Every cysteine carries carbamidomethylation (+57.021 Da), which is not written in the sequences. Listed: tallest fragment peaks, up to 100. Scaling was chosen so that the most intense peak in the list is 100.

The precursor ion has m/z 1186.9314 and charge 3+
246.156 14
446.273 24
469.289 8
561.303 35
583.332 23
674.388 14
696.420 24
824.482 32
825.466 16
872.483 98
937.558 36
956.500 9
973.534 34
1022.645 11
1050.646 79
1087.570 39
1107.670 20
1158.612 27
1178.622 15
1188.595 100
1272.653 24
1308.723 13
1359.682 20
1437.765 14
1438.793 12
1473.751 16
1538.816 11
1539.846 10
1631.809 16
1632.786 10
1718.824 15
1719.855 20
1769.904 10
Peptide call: ARQQVLQLLGSNETGSSASGTNSNANTPTLDSLAR
Probability: 99%
PTMs: none | Mass error: +1.5 ppm | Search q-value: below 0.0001 | Order not fixed by the main ion series: A1-V5, S11-N12, G15-S17, G20-T21, P28-T29, S32-L33, A34-R35
Peak labels: 872.483 y8, 1050.646 b9, 1087.570 y10, 937.558 b8, 561.303 y5, 973.534 y9, 824.482 b7, 1158.612 y11, 696.420 b6, 446.273 y4, 1272.653 y12, 583.332 b5, 1107.670 b10, 1359.682 y13, 1631.809 y16, 1473.751 y14, 1718.824 y17, 1437.765 b13, 246.156 y2, 674.388 y6, 1308.723 b12, 1538.816 b14, 1022.645 a9, 1769.904 b17, 956.500 y9-NH3, 469.289 b8++

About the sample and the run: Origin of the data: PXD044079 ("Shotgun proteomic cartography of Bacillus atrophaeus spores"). The sample under study is from Bacillus atrophaeus ATCC 9372. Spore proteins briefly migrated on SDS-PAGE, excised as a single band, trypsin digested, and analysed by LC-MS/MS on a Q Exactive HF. Proteins were cut into peptides with trypsin. Instrument | Q Exactive HF.